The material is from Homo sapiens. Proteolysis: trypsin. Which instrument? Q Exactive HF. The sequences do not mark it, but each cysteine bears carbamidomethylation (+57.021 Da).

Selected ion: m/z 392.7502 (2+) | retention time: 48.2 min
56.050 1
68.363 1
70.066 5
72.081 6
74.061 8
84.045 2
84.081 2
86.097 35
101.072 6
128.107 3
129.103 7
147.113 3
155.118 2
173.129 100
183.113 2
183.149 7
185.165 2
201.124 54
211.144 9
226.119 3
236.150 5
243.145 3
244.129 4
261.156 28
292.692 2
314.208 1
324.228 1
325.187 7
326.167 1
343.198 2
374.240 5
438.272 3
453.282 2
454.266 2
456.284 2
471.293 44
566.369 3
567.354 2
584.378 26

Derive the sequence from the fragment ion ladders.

Precursor neutral mass is 783.486 Da (m/z 392.7502, charge state 2+).

Reading from the C-terminal end, the y series starts at water plus a proton (19.018):
y1 147.113: +128.095 = K
y2 261.156: +114.043 = N
y3 374.240: +113.084 = L/I
y4 471.293: +97.053 = P
y5 584.378: +113.085 = L/I
From the end of the y ladder to the whole peptide (MH+): 200.12 = tentatively L/I + S, or T + V, order unknown

b ladder, starting at 1.007 for a proton, read from the N-terminus:
b2 201.124: +200.117 = tentatively L/I + S, or T + V, order unknown
b3 314.208: +113.084 = L/I

From these steps alone: [200.117]LPLNK. L = Leu or Ile.

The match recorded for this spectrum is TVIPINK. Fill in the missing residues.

Gap 200.117 -> TV (200.116)
Whole peptide: calculated 783.485 Da, measured 783.486.

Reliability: very high
Peak identities: imm P 70.066 | imm V 72.081 | a1 74.061 | imm K-NH3 84.081 | imm L/I 86.097 | y1-H2O 129.103 | y1 147.113 | a2 173.129 | b2-H2O 183.113 | int(IP-CO) 183.149 | b2 201.124 | int(IP) 211.144 | y4(2+) 236.150 | y2-H2O 243.145 | y2-NH3 244.129 | y2 261.156 | y5(2+) 292.692 | b3 314.208 | int(IPI) 324.228 | int(PIN) 325.187 | y3 374.240 | int(IPIN) 438.272 | y4-H2O 453.282 | y4-NH3 454.266 | y4 471.293 | y5-NH3 567.354 | y5 584.378